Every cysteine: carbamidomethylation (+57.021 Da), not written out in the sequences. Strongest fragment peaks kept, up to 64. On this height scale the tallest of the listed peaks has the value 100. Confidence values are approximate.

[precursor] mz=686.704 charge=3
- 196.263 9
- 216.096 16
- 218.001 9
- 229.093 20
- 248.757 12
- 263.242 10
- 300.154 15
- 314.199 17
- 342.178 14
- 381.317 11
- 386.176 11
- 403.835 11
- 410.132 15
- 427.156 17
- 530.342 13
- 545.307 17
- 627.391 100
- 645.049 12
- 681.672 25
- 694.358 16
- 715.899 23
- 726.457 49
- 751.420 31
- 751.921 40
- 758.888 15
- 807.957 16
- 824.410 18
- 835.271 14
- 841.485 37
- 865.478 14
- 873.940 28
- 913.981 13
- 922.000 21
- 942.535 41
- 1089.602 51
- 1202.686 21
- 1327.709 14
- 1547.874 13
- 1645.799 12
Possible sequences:
1) TNNNLADLIFTDVPGRVAK 99%
Mods: none | Elemental formula: C90H148N26O29 | Calculated monoisotopic mass: 2057.0906 Da | Bond coverage: 11 of 18 | Observed mass: 2057.090 Da | Order taken from the database: T1-N2, D7-L8, G15-K19
Peak annotations: 216.096 -> b2+, 229.093 -> NN internal, 300.154 -> LAD internal, 314.199 -> y6++, 342.178 -> NNL internal, 427.156 -> b4-NH3+, 530.342 -> y5+, 545.307 -> y10++, 627.391 -> y6+, 715.899 -> y13++, 726.457 -> y7+, 751.420 -> y14++, 751.921 -> y14++ isotope, 807.957 -> y15++, 841.485 -> y8+, 922.000 -> y17++, 942.535 -> y9+, 1089.602 -> y10+, 1202.686 -> y11+

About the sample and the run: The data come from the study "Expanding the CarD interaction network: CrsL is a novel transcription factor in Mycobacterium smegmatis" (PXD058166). Organism(s): Mycolicibacterium smegmatis. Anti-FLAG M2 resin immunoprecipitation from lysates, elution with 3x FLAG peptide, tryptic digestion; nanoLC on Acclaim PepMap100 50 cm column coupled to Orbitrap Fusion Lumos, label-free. Conditions of this sample: material: cells; genotype: CarD-FLAG; treatment: anhydrotetracycline induction; dose: 1 ng/mL anhydrotetracycline; time: stationary phase (24 h); medium: Middlebrook 7H9 with 0.2% glycerol and 0.05% Tween 80; extract: anti-FLAG immunoprecipitation eluate. Proteins were proteolysed with trypsin. Instrument: Orbitrap Fusion Lumos; fragmentation: HCD.